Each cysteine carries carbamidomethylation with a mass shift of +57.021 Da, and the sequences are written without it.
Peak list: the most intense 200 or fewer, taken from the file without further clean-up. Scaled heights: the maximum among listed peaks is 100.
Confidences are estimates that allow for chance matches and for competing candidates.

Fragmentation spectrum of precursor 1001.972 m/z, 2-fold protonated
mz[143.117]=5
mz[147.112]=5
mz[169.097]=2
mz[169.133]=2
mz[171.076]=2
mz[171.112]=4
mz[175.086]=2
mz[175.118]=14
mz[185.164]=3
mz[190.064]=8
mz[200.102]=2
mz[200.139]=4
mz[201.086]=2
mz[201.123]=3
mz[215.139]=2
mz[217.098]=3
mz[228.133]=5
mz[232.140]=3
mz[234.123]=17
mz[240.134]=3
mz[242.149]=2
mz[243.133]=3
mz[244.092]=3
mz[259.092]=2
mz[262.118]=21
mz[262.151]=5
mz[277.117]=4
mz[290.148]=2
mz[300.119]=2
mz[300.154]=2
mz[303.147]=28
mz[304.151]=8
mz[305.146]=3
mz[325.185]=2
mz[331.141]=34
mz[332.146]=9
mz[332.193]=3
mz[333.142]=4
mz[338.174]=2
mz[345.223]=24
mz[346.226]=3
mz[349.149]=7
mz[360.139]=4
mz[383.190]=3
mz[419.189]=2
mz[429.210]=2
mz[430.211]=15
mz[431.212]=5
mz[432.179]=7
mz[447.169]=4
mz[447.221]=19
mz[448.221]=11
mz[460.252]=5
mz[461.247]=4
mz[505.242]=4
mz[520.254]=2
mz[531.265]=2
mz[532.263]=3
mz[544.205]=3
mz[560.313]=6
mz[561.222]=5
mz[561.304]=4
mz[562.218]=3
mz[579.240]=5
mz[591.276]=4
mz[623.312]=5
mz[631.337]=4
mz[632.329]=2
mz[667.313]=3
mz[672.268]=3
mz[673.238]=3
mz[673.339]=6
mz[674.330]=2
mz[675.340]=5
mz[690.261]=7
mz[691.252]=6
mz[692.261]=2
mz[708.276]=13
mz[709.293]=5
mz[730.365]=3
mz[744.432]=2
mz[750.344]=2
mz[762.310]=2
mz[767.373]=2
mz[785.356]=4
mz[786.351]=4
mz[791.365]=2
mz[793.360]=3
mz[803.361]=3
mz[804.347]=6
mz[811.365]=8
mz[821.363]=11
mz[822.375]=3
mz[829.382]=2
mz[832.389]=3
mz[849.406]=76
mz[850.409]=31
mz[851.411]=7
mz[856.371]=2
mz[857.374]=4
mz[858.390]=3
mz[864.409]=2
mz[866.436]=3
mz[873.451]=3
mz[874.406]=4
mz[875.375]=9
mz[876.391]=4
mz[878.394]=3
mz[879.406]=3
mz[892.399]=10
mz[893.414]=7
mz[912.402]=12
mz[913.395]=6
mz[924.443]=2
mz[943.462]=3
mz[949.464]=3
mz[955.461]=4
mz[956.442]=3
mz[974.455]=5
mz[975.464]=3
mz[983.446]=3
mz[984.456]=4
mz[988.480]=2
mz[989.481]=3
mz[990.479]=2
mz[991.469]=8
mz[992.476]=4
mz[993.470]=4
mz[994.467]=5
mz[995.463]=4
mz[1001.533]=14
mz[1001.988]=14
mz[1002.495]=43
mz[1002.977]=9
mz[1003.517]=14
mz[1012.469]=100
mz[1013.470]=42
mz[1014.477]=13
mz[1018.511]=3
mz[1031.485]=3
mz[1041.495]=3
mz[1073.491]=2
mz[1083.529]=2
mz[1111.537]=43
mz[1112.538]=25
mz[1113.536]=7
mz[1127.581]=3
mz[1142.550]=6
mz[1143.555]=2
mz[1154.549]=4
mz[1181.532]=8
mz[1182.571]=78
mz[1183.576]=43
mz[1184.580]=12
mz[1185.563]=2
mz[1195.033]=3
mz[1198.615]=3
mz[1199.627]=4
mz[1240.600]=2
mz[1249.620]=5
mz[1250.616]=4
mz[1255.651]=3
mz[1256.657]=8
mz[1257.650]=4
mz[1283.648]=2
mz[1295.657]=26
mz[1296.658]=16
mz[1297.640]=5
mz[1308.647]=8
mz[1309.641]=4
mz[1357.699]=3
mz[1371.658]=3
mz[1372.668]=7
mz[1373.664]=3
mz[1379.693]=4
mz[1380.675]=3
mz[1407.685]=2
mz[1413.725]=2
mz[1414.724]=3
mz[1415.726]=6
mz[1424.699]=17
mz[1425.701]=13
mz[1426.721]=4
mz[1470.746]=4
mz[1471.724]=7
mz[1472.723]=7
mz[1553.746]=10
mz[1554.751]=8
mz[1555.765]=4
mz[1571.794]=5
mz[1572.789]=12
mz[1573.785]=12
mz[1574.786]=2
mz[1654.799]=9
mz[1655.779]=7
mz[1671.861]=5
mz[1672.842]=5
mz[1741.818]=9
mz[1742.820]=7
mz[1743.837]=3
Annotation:
175.118,y1
345.223,y3
460.252,y4
623.312,y5
849.406,y7
1012.469,y8
1111.537,y9
1182.571,y10
1295.657,y11
1424.699,y12
1553.746,y13
1654.799,y14
1741.818,y15
262.118,b2
349.149,b3
579.240,b5
708.276,b6
821.363,b7
892.399,b8
991.469,b9
994.467,y8-H2O
1407.685,y12-NH3
331.141,b3-H2O
561.222,b5-H2O
562.218,b5-NH3
691.252,b6-NH3
803.361,b7-H2O
875.375,b8-NH3
234.123,a2
864.409,a8
143.117,internal AV-CO
171.112,internal AV
215.139,internal EI-CO
243.133,internal EI
259.092,internal EE
360.139,internal TEE
447.169,internal STEE
332.146,b3-H2O M+1
346.226,y3 M+1
692.261,b6-NH3 M+1
850.409,y7 M+1
851.411,y7 M+2
992.476,b9 M+1
995.463,y8-H2O M+1
1013.470,y8 M+1
1014.477,y8 M+2
1112.538,y9 M+1
1113.536,y9 M+2
1183.576,y10 M+1
1184.580,y10 M+2
1296.658,y11 M+1
1425.701,y12 M+1
1554.751,y13 M+1
1555.765,y13 M+2
1742.820,y15 M+1
1743.837,y15 M+2
Sequences that fit:
1) NFSTEEIAVYPEYDGLR (confidence 0.99)
Theoretical neutral mass: 2001.9320 Da; Matched intensity: 56%; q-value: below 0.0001; Neutral mass: 2001.929 Da

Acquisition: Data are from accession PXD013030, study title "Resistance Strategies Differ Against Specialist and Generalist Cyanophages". Conditions of this sample: organism: Synechococcus; treatment: cyanophage infection. The protease used was trypsin. Fragmentation: HCD; instrument: Q Exactive.